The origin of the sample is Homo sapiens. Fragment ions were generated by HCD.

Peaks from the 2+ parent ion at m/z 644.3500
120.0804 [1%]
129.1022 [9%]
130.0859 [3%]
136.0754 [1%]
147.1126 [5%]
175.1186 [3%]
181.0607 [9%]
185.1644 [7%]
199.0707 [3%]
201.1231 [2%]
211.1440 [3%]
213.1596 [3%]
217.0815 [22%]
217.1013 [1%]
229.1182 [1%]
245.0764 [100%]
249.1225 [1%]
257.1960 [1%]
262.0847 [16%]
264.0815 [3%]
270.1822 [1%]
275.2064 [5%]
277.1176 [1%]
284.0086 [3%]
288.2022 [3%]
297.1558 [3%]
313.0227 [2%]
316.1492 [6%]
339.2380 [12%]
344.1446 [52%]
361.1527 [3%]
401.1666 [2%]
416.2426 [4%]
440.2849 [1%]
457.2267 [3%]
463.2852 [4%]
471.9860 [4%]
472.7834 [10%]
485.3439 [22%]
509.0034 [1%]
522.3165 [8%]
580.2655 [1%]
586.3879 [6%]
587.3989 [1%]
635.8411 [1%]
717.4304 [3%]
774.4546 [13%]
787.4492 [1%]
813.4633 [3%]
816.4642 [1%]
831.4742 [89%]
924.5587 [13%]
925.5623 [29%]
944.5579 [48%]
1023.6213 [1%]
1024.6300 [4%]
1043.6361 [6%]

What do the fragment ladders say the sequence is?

Taking the precursor at m/z 644.3500 with its charge of 2+, we get a neutral mass of 1286.685 Da.

Starting from water plus a proton (19.018), the y series reads from the C-terminus:
y1 147.1126: +128.0948 = K
y2 275.2064: +128.0938 = K
y4 485.3439: +210.1375 = a gap, perhaps L/I + P
y5 586.3879: +101.0440 = T
y6 717.4304: +131.0425 = M
y7 774.4546: +57.0242 = G
y8 831.4742: +57.0196 = G
y9 944.5579: +113.0837 = L/I
y10 1043.6361: +99.0782 = V
Delta mass, final y ion to intact peptide (MH+): 244.06 = a gap, perhaps D + E

b series from the N-terminal end, starting value H+ (1.007):
b2 245.0764: +244.0691 = a gap, perhaps D + E, or M(+15.99) + P
b3 344.1446: +99.0682 = V
b4 457.2267: +113.0821 = L/I

Together the steps give <244.0691>VLGGMT<210.1375>KK, with each open stretch written as its mass. L stands for leucine or isoleucine, which have the same mass.

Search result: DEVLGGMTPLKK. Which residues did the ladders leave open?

The gap of 244.0691 is DE, calculated 244.070.
The gap of 210.1375 is PL, calculated 210.137.
The whole peptide comes to 1286.690 Da, against 1286.685 measured.

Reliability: very high, 99%
Fragment matches:
129.1022 → y1-H2O
130.0859 → y1-NH3
147.1126 → y1
185.1644 → int(VL-CO)
201.1231 → int(EV-CO)
211.1440 → int(PL)
213.1596 → int(VL)
217.0815 → a2
229.1182 → int(EV)
245.0764 → b2
257.1960 → y2-H2O
270.1822 → int(VLG)
275.2064 → y2
316.1492 → a3
339.2380 → int(PLK)
344.1446 → b3
416.2426 → y8^2+
440.2849 → int(TPLK)
457.2267 → b4
472.7834 → y9^2+
485.3439 → y4
522.3165 → y10^2+
586.3879 → y5
635.8411 → prec-NH3^2+
717.4304 → y6
774.4546 → y7
813.4633 → y8-H2O
831.4742 → y8
944.5579 → y9
1043.6361 → y10